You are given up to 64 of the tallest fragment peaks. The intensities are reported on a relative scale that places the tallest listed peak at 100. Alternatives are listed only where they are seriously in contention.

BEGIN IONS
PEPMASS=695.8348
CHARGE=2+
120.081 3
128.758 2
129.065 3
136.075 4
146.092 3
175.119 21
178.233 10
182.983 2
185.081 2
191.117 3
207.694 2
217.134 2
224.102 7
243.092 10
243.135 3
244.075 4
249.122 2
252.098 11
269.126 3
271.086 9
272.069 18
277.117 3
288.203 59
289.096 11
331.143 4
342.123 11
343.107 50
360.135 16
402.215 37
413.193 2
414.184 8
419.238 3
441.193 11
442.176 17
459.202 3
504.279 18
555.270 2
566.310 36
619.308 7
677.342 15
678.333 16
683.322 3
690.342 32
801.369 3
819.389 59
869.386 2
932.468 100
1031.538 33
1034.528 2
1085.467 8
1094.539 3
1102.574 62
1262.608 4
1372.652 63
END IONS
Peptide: QC[+57.0215]AVLEADTDLR
Certainty: very high
Other candidates: n/a
Mods: carbamidomethylation on C2; Formula: C56H95N17O22S; Calculated monoisotopic mass: 1389.6558 Da; Error: -0.6 ppm; Cleavages seen: 10 of 11; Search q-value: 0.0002; Neutral mass: 1389.655 Da
Identified fragments: y1 (175.12) | int. LE (243.14) | b2-H2O (271.09) | b2-NH3 (272.07) | y2 (288.20) | b2 (289.10) | int. C[+57.0215]AV (331.14) | b3-H2O (342.12) | b3-NH3 (343.11) | b3 (360.14) | b4-H2O (441.19) | b4-NH3 (442.18) | b4 (459.20) | y4 (504.28) | y5 (619.31) | b6-H2O (683.32) | y6 (690.34) | y7-H2O (801.37) | y7 (819.39) | b8-H2O (869.39) | y8 (932.47) | y9 (1031.54) | b10-H2O (1085.47) | y10 (1102.57) | y11 (1262.61)

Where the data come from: Organisms in this study: Spodoptera frugiperda and Trichoplusia ni. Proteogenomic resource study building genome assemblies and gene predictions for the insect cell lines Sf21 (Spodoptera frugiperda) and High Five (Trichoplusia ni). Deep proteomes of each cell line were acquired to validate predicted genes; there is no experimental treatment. Sample details: strain: High Five; material: cells; extract: tryptic peptides, high pH reversed-phase prefractionated; method: MaxQuant Andromeda peak list, HCD FTMS. Digestion: trypsin. The peak lists were processed by MaxQuant, which moves fragments of known charge to their 1+ m/z.